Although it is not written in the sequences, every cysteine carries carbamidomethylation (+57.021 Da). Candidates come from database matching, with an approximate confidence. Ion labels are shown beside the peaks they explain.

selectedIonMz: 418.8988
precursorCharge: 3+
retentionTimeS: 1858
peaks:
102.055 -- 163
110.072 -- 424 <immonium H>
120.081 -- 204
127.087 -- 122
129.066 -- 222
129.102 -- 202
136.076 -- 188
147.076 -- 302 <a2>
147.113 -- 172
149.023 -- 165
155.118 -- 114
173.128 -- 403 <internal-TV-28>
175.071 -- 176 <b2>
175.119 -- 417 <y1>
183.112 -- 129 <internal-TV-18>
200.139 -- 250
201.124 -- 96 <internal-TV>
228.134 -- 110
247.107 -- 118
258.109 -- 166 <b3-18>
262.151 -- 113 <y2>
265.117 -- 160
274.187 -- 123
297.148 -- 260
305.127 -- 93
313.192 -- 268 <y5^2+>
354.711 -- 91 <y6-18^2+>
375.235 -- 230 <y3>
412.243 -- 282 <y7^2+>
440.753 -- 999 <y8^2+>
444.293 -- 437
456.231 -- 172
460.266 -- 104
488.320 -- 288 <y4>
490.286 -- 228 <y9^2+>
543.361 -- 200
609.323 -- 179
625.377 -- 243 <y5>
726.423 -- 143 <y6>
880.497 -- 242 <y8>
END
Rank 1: SSTVGPTHLLSR 99%
Modified residues: none
Formula: C53H91N17O18
Protein match: Rab11 family-interacting protein 2 (Rab11fip2, G3XA57)
Protein positions: 243-254
Organism: Mus musculus
Neutral mass: 1253.675 Da
Order not fixed by the main ion series: none

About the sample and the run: Biological source: Mus musculus. Experimental condition: material: brain lysate; extract: RNA pulldown eluate (biotin elution). Digestion of the proteins employed trypsin. Instrument: Q Exactive HF.